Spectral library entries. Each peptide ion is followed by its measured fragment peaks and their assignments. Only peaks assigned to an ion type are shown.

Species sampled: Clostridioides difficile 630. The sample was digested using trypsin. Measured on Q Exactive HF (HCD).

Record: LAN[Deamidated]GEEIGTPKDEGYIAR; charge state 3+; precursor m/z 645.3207
136.077 = 44.1 "imm(Y)"
157.134 = 77.5 "a2"
175.119 = 44.8 "y1"
185.129 = 36.0 "b2"
244.094 = 10.8 "int. AN[Deamidated]G"
246.156 = 23.2 "y2"
302.098 = 22.2 "int. N[Deamidated]GE"
316.116 = 9.9 "int. GEE"
431.140 = 24.0 "int. N[Deamidated]GEE"
524.776 = 26.0 "y9^2"
579.325 = 23.1 "y5"
594.804 = 21.7 "y11-18^2"
651.349 = 9.9 "y12-18^2"
660.348 = 20.8 "y12^2"
708.374 = 23.5 "y6"
724.875 = 9.6 "y13^2"
817.909 = 12.4 "y15^2"
823.396 = 12.1 "y7"
866.412 = 21.0 "y16-18^2"
875.429 = 42.0 "y16^2"
910.929 = 52.9 "y17^2"
1048.545 = 100.0 "y9"
1206.615 = 59.9 "y11"
Reliability: 0.99